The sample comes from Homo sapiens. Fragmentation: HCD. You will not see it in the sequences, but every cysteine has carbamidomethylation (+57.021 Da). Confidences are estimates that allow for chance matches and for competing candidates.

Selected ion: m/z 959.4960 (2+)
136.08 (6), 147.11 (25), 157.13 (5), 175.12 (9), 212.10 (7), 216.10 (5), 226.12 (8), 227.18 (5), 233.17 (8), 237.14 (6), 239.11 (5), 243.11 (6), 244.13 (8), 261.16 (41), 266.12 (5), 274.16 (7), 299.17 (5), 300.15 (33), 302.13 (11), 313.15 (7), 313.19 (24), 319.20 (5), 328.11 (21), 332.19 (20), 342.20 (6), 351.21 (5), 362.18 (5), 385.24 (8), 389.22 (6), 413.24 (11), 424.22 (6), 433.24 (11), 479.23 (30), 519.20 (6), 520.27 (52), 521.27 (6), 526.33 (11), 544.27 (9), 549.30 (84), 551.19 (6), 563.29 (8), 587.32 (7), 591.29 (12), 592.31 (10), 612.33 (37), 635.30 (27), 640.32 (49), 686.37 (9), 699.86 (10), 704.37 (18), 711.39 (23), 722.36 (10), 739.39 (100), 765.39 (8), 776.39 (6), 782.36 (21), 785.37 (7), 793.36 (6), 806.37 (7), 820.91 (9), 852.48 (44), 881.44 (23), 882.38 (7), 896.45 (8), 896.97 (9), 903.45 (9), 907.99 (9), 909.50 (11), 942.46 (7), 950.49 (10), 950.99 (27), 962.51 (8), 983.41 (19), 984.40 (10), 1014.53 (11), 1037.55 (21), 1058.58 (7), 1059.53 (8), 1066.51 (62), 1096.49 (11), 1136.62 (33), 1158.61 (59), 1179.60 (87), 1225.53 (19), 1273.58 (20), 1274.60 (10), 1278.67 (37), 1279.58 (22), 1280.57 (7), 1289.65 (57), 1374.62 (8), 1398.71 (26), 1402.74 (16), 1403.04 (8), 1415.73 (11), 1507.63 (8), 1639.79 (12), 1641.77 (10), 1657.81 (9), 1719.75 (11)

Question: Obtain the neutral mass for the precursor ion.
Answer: 1916.977 Da, where the mass equals 2 times (m/z − 1.00728).

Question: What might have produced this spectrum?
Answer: {"LFQNHVLGQVFDSTANK": "high"}

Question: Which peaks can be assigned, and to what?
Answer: y1 (147.11); a2 (233.17); internal HV (237.14); internal QN (243.11); y2-NH3 (244.13); b2 (261.16); y3 (332.19); b3 (389.22); y4 (433.24); y5 (520.27); a5 (612.33); y6 (635.30); b5 (640.32); b12(2+) (699.86); a6 (711.39); b6-NH3 (722.36); b6 (739.39); y14(2+) (765.39); y7 (782.36); b15-NH3(2+) (820.91); b7 (852.48); y8 (881.44); b8 (909.50); parent-H2O(2+) (950.49); parent-NH3(2+) (950.99); b9 (1037.55); y10 (1066.51); b10 (1136.62); y11 (1179.60); y12 (1278.67); b12 (1398.71); y13 (1415.73); y15-H2O (1639.79); b15 (1657.81)

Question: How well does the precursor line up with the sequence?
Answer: +1.6 ppm, based on a calculated m/z of 959.4945.

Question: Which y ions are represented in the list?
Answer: y1, y3, y4, y5, y6, y7, y8, y10, y11, y12, y13 and y14.

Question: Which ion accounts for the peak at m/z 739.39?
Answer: The peak at m/z 739.39 is b6: the first 6 residues (LFQNHV), charge 1+.

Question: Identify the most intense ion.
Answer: m/z 739.39 is b6: the first 6 residues (LFQNHV), charge 1+.